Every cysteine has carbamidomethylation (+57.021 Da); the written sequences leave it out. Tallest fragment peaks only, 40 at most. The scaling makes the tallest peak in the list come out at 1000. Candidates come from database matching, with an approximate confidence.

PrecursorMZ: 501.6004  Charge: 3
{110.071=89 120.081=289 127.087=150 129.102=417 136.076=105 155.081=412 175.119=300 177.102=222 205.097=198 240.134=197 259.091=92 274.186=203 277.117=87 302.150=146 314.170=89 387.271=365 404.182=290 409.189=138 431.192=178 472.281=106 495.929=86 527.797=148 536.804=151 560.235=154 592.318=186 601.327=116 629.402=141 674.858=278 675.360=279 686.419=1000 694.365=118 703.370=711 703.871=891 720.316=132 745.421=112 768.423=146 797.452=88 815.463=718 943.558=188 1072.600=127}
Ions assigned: 686.42 = y6 | 703.87 = y12^2 isotope | 815.46 = y7 | 703.37 = y12^2 | 155.08 = b2 | 387.27 = y3 | 175.12 = y1 | 120.08 = Imm-F | 675.36 = y11^2 isotope | 674.86 = y11^2 | 177.10 = int GF-CO | 274.19 = y2 | 205.10 = int GF | 943.56 = y8 | 592.32 = y10-H2O^2 | 431.19 = b4 | 560.24 = b5 | 536.80 = y9^2 | 127.09 = a2 | 527.80 = y9-H2O^2 | 302.15 = b3 | 629.40 = y5 | 409.19 = b7^2 | 1072.60 = y9 | 694.37 = y12-H2O^2 | 601.33 = y10^2 | 472.28 = y8^2 | 259.09 = int EE | 797.45 = y7-H2O | 277.12 = int FE | 495.93 = p-NH3^3
Best match: PGFEEKEGELLVR - firm
Calculated monoisotopic mass: 1501.7777 Da
Error: +1.1 ppm
Cleavages seen: 11 of 12
Organism: Homo sapiens
Observed mass: 1501.779 Da
Stretches of unproven order: E9-L10

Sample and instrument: The biological material was derived from Homo sapiens. MS2 fragmentation method: HCD.